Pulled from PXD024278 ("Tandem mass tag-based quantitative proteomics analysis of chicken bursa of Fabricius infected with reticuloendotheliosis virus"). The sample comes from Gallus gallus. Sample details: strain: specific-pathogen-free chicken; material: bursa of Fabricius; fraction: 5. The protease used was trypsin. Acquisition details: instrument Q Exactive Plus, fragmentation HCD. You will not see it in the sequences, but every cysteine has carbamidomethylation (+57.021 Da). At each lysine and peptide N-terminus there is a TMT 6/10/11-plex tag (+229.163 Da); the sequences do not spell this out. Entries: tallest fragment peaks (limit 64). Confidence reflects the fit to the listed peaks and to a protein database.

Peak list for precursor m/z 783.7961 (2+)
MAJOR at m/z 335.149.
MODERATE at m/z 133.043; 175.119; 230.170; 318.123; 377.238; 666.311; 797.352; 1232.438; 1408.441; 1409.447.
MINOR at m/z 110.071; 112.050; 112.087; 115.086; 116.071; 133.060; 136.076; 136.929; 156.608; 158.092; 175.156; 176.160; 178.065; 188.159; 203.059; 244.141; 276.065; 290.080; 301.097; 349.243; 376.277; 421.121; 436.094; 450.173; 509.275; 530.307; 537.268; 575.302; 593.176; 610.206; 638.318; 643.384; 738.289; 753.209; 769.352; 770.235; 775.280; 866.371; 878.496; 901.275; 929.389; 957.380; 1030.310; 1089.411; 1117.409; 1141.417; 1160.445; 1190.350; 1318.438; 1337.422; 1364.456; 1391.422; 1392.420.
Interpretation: FCEMCCDCR
Reliability: 99%
PTMs: only the fixed ones
Theoretical neutral mass: 1565.5756 Da
Matched intensity: 75%
Cleavages seen: 8 of 8
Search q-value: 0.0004
Protein: Serine/threonine-protein phosphatase 4 regulatory subunit 1 (PPP4R1, A0A8V0XCW9)
Annotated peaks:
ion	m/z
y2	335.149
tag ion	230.170
b7	1232.438
b3	666.311
y1	175.119
b4	797.352
b1	377.238
y2-NH3	318.123
Imm-C(cam)	133.043
y8	1190.350
a1	349.243
y6	901.275
b5	957.380
a3	638.318
b2	537.268
y1-NH3	158.092
a5	929.389
Imm-R-NH3	112.087
precursor-NH3^2	775.280
y7	1030.310
CD internal	276.065
CCD internal	436.094
y5	770.235
a4	769.352
a6	1089.411
y5-NH3	753.209
b6	1117.409
y4	610.206
CE internal	290.080
a2	509.275
y4-NH3	593.176
CEM internal	421.121
y3	450.173